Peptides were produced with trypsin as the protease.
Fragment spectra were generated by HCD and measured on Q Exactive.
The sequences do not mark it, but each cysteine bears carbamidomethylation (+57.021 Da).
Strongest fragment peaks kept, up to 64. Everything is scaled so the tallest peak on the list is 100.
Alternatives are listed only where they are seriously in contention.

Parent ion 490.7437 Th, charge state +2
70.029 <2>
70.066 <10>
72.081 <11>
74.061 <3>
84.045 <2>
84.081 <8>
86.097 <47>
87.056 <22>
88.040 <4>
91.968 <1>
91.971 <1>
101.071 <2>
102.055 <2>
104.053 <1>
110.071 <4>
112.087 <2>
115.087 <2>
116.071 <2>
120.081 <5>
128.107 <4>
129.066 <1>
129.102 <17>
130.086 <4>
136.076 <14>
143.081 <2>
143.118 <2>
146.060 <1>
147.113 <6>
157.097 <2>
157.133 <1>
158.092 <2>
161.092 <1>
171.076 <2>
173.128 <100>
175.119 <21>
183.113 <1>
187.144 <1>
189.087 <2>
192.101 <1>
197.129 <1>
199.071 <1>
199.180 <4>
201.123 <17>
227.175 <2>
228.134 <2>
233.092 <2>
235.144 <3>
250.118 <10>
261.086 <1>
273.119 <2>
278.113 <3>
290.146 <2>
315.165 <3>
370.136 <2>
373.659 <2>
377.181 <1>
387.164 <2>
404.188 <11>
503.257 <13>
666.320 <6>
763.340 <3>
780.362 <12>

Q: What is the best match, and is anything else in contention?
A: SLNYVNDR, very high, 99%

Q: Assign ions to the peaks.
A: [(72.081, "Imm-V"), (86.097, "Imm-L/I"), (87.056, "Imm-N"), (88.040, "Imm-D"), (112.087, "Imm-R-NH3"), (136.076, "Imm-Y"), (158.092, "y1-NH3"), (173.128, "a2"), (175.119, "y1"), (183.113, "b2-H2O"), (201.123, "b2"), (228.134, "internal LN"), (250.118, "internal NY-CO"), (273.119, "y2-NH3"), (278.113, "internal NY"), (290.146, "y2"), (315.165, "b3"), (377.181, "internal NYV"), (387.164, "y3-NH3"), (404.188, "y3"), (503.257, "y4"), (666.320, "y5"), (763.340, "y6-NH3"), (780.362, "y6")]

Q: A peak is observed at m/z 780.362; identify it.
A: m/z 780.362 is identified as y6, representing the last 6 residues (NYVNDR), charge 1+.